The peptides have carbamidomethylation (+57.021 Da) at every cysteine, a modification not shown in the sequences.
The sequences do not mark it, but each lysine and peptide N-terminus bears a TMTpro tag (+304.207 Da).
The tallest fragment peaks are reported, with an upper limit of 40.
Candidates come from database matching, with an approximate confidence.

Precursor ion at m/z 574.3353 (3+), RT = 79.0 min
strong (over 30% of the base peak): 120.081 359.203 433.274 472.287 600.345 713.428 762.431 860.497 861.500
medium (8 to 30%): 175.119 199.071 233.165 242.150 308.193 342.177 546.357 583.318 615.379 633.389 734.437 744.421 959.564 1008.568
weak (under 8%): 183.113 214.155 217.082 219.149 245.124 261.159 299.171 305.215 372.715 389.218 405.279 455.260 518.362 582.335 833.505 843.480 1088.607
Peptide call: QLSEVFIQLPSR
Probability: 0.99
Runners-up: none close
Modifications: only the fixed ones
Elemental formula: C72[13C]7H130N18[15N]2O22
Calculated monoisotopic mass: 1719.9844 Da
Error: -0.2 ppm
Bonds covered: 10 of 11
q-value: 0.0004
Precursor neutral mass: 1719.984 Da
Residues whose order the peaks leave open: P10-S11
Labelled peaks:
  762.431 b4
  120.081 F immonium
  861.500 b5
  600.345 y5
  860.497 y7
  433.274 b1
  713.428 y6
  359.203 y3
  472.287 y4
  546.357 b2
  342.177 y3-17
  633.389 b3
  615.379 b3-18
  1008.568 b6
  175.119 y1
  734.437 a4
  233.165 internal-FI-28
  744.421 b4-18
  583.318 y5-17
  959.564 y8
  242.150 internal-IQ
  199.071 internal-SE-18
  582.335 y5-18
  833.505 a5
  389.218 internal-FIQ
  217.082 internal-SE
  1088.607 y9
  405.279 a1
  455.260 y4-17
  261.159 internal-FI
  214.155 internal-IQ-28
  245.124 y2-17
  305.215 cleaved tag
  518.362 a2

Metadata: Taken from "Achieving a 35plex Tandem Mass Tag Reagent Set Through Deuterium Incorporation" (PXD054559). Organism(s): Homo sapiens. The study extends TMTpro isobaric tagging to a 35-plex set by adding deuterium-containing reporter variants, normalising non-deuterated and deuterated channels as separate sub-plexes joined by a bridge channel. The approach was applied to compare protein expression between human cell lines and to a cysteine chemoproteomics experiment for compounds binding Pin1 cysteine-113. Sample conditions: material: cells. Protease for the digest: trypsin. Tandem mass spectra were obtained by HCD.